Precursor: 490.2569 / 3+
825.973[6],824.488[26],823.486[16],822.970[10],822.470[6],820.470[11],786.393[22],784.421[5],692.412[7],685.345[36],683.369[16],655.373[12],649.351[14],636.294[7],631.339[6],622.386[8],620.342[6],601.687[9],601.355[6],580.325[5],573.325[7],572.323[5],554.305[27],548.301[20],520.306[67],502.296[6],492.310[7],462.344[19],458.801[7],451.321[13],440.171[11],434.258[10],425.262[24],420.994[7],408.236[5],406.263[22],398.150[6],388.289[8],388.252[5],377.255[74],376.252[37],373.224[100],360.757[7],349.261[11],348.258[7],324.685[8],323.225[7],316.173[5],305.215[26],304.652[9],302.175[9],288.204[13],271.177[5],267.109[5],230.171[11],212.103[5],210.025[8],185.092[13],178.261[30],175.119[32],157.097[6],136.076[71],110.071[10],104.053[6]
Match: (tmtpro)-TNYTMEHIR
Assignment confidence: 50%
Also possible: (tmtpro)-TNYTMEHLR - 50%
Mass alone cannot separate the I and L versions.
Measured neutral mass: 1467.749 Da
Annotated peaks for the first candidate: y1 = 175.12, y2 = 288.20, y3 = 425.26, y4 = 554.31, y5 = 685.35, y6 = 786.39, b1 = 406.26, b2 = 520.31, b3 = 683.37, b4 = 784.42, y2-NH3 = 271.18, y3-NH3 = 408.24, b2-H2O = 502.30, a2 = 492.31, a3 = 655.37, internal MEH = 398.15, imm(M) = 104.05, imm(H) = 110.07, imm(Y) = 136.08, tag ion = 305.22

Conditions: Sample origin: Mus musculus. Conditions of this sample: material: heart. The digestion used trypsin. Instrument = Orbitrap Fusion Lumos; fragmentation = HCD.